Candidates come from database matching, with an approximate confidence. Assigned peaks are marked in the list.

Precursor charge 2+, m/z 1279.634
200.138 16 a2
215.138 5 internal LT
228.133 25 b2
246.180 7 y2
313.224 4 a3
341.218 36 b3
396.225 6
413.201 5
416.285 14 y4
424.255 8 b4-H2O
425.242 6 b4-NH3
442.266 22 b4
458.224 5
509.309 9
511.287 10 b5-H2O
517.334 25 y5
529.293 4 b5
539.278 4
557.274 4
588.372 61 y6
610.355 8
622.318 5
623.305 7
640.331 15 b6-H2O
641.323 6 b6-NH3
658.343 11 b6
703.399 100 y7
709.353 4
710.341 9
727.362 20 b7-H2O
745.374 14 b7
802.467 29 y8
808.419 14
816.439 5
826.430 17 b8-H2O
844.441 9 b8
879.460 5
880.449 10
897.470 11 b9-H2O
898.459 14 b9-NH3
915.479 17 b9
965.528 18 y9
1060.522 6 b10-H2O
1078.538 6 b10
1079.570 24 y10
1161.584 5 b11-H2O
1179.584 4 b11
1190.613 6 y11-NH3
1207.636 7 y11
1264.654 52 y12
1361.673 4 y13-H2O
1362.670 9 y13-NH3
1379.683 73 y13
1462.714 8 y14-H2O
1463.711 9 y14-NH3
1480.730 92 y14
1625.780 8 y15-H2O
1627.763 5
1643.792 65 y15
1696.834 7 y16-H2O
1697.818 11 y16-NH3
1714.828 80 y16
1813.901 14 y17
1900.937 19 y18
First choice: NLLTSESVAYTN[Deamidated]GQNYVN[Deamidated]ATGLVK
How sure: 0.99
Molecular formula: C111H176N28O41
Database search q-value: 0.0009
Protein match: Type II secretion system protein G (epsG, A0A0D8FU61)
Organism: Ferrimicrobium acidiphilum

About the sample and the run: The analysed material came from Ferrimicrobium acidiphilum DSM 19497. Recorded for this sample: strain: DSM 19497; material: cells. enzyme=trypsin. Spectra were recorded on Orbitrap Fusion using HCD fragmentation.